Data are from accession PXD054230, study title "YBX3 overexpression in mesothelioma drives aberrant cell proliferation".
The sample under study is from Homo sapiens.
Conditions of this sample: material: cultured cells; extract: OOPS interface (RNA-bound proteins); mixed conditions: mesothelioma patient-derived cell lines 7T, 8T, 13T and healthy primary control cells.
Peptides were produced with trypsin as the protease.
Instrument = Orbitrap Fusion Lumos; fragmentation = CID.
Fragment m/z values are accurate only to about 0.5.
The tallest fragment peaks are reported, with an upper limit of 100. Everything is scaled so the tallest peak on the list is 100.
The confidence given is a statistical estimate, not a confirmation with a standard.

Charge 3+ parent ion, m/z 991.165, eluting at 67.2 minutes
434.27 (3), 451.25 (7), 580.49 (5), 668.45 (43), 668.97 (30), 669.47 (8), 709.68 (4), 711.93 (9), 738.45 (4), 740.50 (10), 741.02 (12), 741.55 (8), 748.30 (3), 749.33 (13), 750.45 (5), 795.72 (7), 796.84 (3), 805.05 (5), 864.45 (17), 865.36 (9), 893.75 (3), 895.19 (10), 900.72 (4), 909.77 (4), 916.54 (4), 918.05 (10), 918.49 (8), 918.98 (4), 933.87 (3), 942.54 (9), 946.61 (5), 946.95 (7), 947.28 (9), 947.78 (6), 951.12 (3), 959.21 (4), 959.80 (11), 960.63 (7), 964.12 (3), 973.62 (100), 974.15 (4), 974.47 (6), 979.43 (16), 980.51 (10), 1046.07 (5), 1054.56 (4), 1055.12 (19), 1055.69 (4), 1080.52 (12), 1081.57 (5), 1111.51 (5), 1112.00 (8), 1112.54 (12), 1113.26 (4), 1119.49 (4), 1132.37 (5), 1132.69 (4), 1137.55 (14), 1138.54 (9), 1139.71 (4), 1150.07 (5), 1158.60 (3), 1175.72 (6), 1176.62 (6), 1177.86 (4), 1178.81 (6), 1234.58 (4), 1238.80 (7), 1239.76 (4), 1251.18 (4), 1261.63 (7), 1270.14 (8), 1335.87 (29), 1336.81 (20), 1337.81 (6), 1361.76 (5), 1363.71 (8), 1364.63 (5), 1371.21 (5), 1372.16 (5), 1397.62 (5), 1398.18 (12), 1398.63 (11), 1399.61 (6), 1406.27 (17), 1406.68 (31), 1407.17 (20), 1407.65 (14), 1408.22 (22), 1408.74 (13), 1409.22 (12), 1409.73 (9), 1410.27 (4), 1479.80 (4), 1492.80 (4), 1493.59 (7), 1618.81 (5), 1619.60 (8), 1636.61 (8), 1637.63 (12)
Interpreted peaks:
y2 580.49
y5 1238.80
y6 1335.87
y6++ 668.45
y7++ 711.93
y8++ 740.50
y9++ 805.05
y11++ 918.05
y12++ 946.61
y14++ 1054.56
y15++ 1112.54
b1 434.27
b4 749.33
b5 864.45
b6 979.43
b7 1080.52
b8 1137.55
b9 1234.58
b10 1363.71
b11 1492.80
b13 1636.61
b8-H2O 1119.49
b4 iso1 750.45
b5 iso1 865.36
b6 iso1 980.51
b7 iso1 1081.57
b8 iso1 1138.54
y5 iso1 1239.76
y6 iso1 1336.81
b10 iso1 1364.63
Putative IDs:
  (+304.21)-EAEDDDTGPEEGSPPK(+304.21)EEK(+304.21) - 99%
Mods: a TMTpro tag on the N-terminus, a TMTpro tag on K16 and a TMTpro tag on K19 | Elemental formula: C107[13C]21H202N24[15N]6O49 | Monoisotopic mass: 2970.4764 Da | Share of listed intensity explained: 32% | Cleavages seen: 13 of 18 | Protein: Trans-Golgi network integral membrane protein 2 (TGOLN2, O43493) | Position in protein: 325-343 | Measured neutral mass: 2970.473 Da | Residues whose order the peaks leave open: A2-D4, P15-E17, E18-K19